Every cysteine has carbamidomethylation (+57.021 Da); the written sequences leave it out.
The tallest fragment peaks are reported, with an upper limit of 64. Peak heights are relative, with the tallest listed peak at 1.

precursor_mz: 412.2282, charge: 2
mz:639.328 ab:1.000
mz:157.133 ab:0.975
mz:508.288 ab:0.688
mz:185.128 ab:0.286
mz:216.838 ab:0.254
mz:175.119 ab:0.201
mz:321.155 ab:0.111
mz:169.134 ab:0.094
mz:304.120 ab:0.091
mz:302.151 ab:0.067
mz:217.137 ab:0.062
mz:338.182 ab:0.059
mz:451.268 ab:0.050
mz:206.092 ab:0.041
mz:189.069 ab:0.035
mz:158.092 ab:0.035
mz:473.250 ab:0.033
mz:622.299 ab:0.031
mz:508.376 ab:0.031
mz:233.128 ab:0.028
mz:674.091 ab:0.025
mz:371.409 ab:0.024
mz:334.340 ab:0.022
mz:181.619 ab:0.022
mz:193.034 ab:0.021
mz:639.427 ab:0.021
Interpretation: ALMGLYR
ID confidence: likely
Other contenders: AIMGLYR (long shot)
The I/L forms fit the peaks equally well.
Observed mass: 822.442 Da
Ion assignments (first sequence): 175.119 [y1], 338.182 [y2], 451.268 [y3], 508.288 [y4], 639.328 [y5], 185.128 [b2], 158.092 [y1-17], 321.155 [y2-17], 622.299 [y5-17], 157.133 [a2], 189.069 [internal-MG], 302.151 [internal-LMG]

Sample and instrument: The sample was prepared from Bos taurus. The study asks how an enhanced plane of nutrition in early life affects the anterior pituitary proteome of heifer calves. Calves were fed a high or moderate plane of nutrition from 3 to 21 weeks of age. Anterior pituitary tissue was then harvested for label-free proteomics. Proteins were digested with trypsin. Acquisition details: instrument Q Exactive HF, fragmentation HCD.